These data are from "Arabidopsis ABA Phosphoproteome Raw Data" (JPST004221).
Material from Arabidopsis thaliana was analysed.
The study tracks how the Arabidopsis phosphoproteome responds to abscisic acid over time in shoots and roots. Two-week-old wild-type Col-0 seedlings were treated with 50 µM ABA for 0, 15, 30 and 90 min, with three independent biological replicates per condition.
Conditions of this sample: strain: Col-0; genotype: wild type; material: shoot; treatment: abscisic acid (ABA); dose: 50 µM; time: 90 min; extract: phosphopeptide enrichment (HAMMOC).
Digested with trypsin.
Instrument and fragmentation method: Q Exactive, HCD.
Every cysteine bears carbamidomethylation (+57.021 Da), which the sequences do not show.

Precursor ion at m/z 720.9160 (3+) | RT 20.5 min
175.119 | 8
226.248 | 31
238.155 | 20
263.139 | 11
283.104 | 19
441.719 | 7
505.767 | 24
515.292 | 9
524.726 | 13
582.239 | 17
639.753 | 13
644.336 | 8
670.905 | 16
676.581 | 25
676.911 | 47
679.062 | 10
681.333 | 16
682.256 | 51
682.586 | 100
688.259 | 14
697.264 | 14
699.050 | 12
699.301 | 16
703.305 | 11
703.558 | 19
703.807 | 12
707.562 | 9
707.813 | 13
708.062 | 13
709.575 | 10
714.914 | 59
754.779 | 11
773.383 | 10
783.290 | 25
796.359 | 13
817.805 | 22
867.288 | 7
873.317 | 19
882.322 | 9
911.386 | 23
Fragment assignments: 175.119 [y1]; 283.104 [b3-17]; 524.726 [y9^2+]; 582.239 [y10^2+]; 639.753 [y11^2+]; 681.333 [y6]; 688.259 [precursor-98^3+]; 697.264 [y12^2+]; 714.914 [precursor-18^3+]; 754.779 [y13^2+]; 783.290 [y14^2+]; 796.359 [y7]; 817.805 [y15-98^2+]; 882.322 [y16-98^2+]; 911.386 [y8]
ID: QGNES[Phospho]GDDDDHDDGNYTAR
Certainty: 99%
Mods: phosphorylation on S5 | Elemental formula: C79H114N27O43P | Error: -1.8 ppm | Share of listed intensity explained: 35% | Bond coverage: 10 of 18